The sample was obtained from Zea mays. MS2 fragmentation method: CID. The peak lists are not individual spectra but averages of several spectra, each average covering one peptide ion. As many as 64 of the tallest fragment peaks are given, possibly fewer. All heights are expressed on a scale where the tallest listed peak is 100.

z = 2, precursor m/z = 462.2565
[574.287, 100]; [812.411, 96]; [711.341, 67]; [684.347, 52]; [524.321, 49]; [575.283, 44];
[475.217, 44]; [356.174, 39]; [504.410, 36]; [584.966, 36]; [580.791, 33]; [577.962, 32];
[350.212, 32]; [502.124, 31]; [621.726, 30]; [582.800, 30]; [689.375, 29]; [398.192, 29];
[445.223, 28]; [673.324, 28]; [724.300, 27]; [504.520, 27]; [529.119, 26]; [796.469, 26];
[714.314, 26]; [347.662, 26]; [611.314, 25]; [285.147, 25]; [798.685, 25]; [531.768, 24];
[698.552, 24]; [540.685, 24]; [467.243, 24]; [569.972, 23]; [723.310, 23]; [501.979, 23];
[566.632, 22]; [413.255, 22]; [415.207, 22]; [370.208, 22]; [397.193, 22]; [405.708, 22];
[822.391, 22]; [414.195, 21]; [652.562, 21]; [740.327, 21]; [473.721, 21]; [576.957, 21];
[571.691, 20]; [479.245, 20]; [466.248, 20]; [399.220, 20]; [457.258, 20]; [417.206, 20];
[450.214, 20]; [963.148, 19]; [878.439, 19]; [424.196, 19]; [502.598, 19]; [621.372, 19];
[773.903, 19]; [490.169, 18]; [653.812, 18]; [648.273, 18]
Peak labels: 475.22: y4 | 574.29: y5 +V | 711.34: y6 +H | 356.17: y6++ | 405.71: y7++ +V | 350.21: b3 +LVH | 347.66: y6-NH3++ | 397.19: y7-NH3++ | 575.28: y5 isotope
Peptide: LVHVDANR
P(correct): 0.99
Not ruled out: none in contention
PTMs: none | Intensity explained: 22% | Bond coverage: 4 of 7 | Order not shown by the fragments: D5-R8